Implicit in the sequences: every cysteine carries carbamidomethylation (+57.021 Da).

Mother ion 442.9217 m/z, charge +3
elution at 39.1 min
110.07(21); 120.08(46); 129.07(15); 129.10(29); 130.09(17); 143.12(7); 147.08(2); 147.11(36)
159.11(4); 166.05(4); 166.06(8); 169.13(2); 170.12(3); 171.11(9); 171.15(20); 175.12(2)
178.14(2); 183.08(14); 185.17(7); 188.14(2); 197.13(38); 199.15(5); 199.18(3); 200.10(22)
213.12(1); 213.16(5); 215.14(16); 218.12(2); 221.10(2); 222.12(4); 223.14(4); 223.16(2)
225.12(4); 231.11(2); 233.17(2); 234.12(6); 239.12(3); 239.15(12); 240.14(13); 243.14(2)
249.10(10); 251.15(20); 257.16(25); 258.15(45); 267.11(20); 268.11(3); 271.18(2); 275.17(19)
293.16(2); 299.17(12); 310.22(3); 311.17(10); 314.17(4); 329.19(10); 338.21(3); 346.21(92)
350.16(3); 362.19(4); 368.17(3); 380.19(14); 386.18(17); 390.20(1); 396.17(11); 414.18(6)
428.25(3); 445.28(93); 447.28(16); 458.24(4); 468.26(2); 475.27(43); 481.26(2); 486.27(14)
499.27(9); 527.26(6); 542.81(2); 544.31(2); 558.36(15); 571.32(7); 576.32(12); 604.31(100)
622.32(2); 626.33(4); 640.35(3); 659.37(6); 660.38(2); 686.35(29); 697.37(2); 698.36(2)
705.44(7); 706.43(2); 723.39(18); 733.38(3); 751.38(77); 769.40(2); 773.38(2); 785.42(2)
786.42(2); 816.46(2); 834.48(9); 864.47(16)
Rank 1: Q[Deamidated]IIHEFLVAQK 0.99
Precursor error: +6.7 ppm | From protein: Biorientation of chromosomes in cell division protein 1-like 2 (BOD1L2, Q8IYS8) | Species: Homo sapiens
Fragment annotation:
604.31: b5-H2O+
445.28: y4+
346.21: y3+
751.38: b6-H2O+
120.08: immonium F
258.15: y2-NH3+
475.27: b4-H2O+
147.11: y1+
129.10: y1-H2O+
257.16: y2-H2O+
200.10: int. AQ
110.07: immonium H
251.15: int. IH
267.11: int. HE
275.17: y2+
130.09: y1-NH3+
215.14: a2+
864.47: b7-H2O+
558.36: y5+
380.19: int. IHE
486.27: y8++
299.17: int. VAQ
396.17: int. HEF-H2O
249.10: int. HE-H2O
834.48: y7+
171.11: int. VA
185.17: int. LV-CO
143.12: int. VA-CO
414.18: int. HEF
527.26: int. IHEF
213.16: int. LV
223.14: y4++
225.12: b2-H2O+
428.25: y4-NH3+
239.12: int. HE-CO
338.21: b3-H2O+
542.81: y9++
223.16: int. IH-CO
816.46: y7-H2O+
622.32: b5+
243.14: b2+
769.40: b6+
390.20: int. EFL

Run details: The sample was prepared from Homo sapiens. Fragmentation method: HCD.